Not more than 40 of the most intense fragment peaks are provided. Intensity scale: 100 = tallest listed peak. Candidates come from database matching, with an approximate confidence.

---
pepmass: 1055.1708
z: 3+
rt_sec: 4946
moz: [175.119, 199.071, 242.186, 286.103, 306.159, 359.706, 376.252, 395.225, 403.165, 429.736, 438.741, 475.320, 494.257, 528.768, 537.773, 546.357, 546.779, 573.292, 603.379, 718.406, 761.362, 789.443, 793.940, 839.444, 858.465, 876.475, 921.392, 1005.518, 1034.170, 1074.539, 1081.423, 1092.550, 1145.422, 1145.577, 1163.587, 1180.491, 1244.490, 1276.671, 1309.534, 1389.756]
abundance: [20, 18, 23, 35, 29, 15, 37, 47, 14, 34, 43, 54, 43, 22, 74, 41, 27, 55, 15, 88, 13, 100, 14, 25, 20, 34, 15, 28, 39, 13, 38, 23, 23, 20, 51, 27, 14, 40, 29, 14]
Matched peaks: 175.119 y1; 306.159 y2; 1145.422 y9; 1244.490 y10; 839.444 b14²⁺; 761.362 y7-CH4SO; 921.392 y8-CH4SO; 1081.423 y9-CH4SO; 1180.491 y10-CH4SO; 1309.534 y11-CH4SO
Likeliest peptide: AVAGDASESALLK[+304.2071]C[+57.0215]IEVC[+57.0215]C[+57.0215]GSVM[+15.9949]EMR
Confidence: 55%

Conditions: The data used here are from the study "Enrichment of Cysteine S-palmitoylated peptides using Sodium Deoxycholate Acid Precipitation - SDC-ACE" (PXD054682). Species in the dataset: Acyrthosiphon pisum and Mus musculus. Conditions of this sample: material: tissue membrane protein fraction (pooled TMT mix of six tissues); tmt channels: kidney, heart, brain, liver, brown adipose tissue, white adipose tissue (2 replicates each), tissue mixture; extract: SDC-ACE enriched de-palmitoylated peptides; method: TMTpro labelling, high pH RP fractionation, Orbitrap Exploris 480, HCD; fraction: high pH fraction 04. Protease: trypsin. Note that fragmentation was by HCD.